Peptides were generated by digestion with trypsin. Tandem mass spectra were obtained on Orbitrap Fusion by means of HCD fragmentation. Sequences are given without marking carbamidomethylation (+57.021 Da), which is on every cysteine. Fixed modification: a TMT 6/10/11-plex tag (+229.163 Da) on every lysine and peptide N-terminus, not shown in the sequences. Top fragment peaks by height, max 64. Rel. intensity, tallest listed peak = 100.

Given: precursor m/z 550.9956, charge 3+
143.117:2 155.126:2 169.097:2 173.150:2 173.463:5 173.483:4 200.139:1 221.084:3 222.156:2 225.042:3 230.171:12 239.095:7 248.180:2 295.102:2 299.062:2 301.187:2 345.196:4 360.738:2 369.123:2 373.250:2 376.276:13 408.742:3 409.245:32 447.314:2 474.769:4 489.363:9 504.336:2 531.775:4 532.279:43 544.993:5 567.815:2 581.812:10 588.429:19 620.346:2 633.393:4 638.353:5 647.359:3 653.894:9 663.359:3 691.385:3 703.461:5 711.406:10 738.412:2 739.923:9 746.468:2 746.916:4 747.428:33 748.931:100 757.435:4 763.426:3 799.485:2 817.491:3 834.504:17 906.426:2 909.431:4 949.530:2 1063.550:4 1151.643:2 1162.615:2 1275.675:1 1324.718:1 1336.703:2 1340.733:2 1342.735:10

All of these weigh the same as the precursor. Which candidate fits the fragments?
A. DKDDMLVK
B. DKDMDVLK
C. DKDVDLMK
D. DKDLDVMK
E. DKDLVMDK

B

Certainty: 0.99
Fragment assignments: 376.276 -> y1+, 489.363 -> y2+, 588.429 -> y3+, 703.461 -> y4+, 834.504 -> y5+, 949.530 -> y6+, 653.894 -> y7++, 345.196 -> b1+, 817.491 -> b3+, 409.245 -> b3++, 474.769 -> b4++, 1063.550 -> b5+, 532.279 -> b5++, 1162.615 -> b6+, 581.812 -> b6++, 638.353 -> b7++, 408.742 -> y5-H2O++, 799.485 -> b3-H2O+, 544.993 -> p-H2O+++, 230.171 -> whole tag